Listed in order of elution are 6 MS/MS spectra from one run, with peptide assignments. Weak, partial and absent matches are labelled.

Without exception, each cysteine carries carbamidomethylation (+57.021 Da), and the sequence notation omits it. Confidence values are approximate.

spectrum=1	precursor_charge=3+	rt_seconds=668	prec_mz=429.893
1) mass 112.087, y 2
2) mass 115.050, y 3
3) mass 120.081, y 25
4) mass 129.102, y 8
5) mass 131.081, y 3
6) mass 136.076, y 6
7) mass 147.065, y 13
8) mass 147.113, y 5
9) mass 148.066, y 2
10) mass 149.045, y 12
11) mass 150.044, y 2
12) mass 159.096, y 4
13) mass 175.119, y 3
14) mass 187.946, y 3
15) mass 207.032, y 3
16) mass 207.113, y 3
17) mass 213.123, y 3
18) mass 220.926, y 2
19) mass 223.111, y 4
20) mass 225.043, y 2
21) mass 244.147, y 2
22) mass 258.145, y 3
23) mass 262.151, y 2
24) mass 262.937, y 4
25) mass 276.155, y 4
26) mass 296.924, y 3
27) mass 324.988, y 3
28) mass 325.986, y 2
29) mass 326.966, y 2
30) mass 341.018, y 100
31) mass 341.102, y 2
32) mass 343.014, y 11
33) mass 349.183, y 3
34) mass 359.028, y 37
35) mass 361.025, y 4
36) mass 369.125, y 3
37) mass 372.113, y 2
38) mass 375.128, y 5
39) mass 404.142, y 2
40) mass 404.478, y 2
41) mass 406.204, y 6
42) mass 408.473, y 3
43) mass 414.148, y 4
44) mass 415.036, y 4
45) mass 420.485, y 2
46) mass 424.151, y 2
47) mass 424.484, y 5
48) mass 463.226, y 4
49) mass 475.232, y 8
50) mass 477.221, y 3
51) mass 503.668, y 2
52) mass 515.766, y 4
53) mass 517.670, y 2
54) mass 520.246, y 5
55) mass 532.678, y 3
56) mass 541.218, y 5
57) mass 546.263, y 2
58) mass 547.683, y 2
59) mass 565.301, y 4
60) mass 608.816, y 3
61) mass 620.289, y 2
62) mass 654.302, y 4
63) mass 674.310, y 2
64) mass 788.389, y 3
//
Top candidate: ASVNKELENQR
Confidence in the match: fairly high
Elemental formula: C52H90N18O20
Ion assignments:
y9^2: 565.301
y8^2: 515.766
y10^2: 608.816
a2: 131.081
b3: 258.145
y6: 788.389
y1: 175.119
imm R-NH3: 112.087
y4: 546.263

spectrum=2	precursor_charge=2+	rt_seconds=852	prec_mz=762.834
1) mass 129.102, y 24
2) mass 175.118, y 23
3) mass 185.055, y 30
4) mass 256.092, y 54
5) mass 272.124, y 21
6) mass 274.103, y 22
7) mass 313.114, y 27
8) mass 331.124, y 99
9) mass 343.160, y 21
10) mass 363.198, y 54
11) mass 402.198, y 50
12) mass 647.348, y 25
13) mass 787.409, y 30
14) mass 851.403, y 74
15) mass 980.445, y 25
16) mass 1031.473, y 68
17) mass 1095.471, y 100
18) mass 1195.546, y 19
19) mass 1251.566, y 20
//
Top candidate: DSAGVDEGM[Oxidation]NGLSTR
Confidence in the match: high
Elemental formula: C58H97N19O27S
Ion assignments:
y10: 1095.471
b4: 331.124
y8: 851.403
y10-CH4SO: 1031.473
y3: 363.198
b3-H2O: 256.092
b2-H2O: 185.055
y8-CH4SO: 787.409
b4-H2O: 313.114
y9: 980.445
y6: 647.348
y1: 175.118
b3: 274.103
AGVD internal: 343.160
GVD internal: 272.124
y12: 1251.566

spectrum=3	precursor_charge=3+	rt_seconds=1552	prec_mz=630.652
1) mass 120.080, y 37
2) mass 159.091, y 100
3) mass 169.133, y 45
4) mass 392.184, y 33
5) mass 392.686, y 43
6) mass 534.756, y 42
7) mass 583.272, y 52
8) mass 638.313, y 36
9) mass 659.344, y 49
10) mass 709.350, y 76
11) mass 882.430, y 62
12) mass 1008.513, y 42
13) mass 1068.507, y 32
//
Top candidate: LRDDGEPVWLAEYQAK
Confidence in the match: fairly high
Elemental formula: C85H128N22O27
Ion assignments:
imm W: 159.091
y6: 709.350
b8: 882.430
y8: 1008.513
b9^2: 534.756
y5: 638.313
b7^2: 392.184
b9: 1068.507

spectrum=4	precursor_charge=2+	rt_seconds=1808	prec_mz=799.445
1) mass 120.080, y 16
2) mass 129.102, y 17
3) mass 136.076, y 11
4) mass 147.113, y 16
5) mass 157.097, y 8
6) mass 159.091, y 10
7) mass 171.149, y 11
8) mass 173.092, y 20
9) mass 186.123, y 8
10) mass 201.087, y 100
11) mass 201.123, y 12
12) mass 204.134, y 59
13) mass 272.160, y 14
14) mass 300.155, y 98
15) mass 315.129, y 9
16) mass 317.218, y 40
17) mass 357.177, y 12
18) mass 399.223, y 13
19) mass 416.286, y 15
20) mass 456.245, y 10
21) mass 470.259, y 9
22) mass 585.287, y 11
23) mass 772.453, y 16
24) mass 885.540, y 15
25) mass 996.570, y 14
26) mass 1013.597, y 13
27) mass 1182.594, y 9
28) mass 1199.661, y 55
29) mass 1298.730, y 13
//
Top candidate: AEVVGEQLENLVIGK
Confidence in the match: high
Elemental formula: C70H120N18O24
Ion assignments:
b2: 201.087
b3: 300.155
y2: 204.134
y11: 1199.661
y3: 317.218
a2: 173.092
y1-H2O: 129.102
y7: 772.453
y1: 147.113
y8: 885.540
y4: 416.286
a3: 272.160
y9-NH3: 996.570
y9: 1013.597
b4: 399.223
y12: 1298.730
LEN internal: 357.177
b6: 585.287
b5: 456.245
b11: 1182.594
LENL internal: 470.259
GEQ internal: 315.129
VG internal: 157.097
y2-H2O: 186.123

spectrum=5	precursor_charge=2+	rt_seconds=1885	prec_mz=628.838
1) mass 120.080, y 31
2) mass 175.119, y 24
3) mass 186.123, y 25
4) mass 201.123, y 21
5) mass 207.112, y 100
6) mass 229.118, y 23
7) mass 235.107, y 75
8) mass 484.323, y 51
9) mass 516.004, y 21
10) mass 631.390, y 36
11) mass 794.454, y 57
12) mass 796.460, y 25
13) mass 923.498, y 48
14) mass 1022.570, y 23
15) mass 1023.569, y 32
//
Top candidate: SFVEYFPLVR
Confidence in the match: high
Elemental formula: C62H89N13O15
Ion assignments:
a2: 207.112
b2: 235.107
y6: 794.454
y4: 484.323
y7: 923.498
y5: 631.390
imm F: 120.080
y1: 175.119
y8: 1022.570
VE internal: 229.118
VE-CO internal: 201.123

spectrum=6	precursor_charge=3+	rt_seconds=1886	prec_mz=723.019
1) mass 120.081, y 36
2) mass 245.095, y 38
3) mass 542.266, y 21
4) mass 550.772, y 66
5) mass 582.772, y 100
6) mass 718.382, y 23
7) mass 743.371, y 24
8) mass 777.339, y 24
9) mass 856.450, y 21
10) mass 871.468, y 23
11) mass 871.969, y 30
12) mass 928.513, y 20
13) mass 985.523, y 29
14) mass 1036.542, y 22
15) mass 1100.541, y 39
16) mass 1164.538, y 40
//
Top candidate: FGLEGGESLIPM[Oxidation]LDEM[Oxidation]IQR
Confidence in the match: low
Ion assignments:
y9^2: 582.772
y9-CH4SO^2: 550.772
y9: 1164.538
b11: 1100.541
PM[Oxidation] internal: 245.095
imm F: 120.081
b8: 777.339
y6-CH4SO: 743.371
y7-CH4SO: 856.450

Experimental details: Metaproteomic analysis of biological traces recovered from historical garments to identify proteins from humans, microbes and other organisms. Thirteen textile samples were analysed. Sample details: material: biological traces on historical clothing; extract: SDS-PAGE single band, trypsin digest. The proteins were cleaved with trypsin. The experiment used Orbitrap Astral as its mass spectrometer.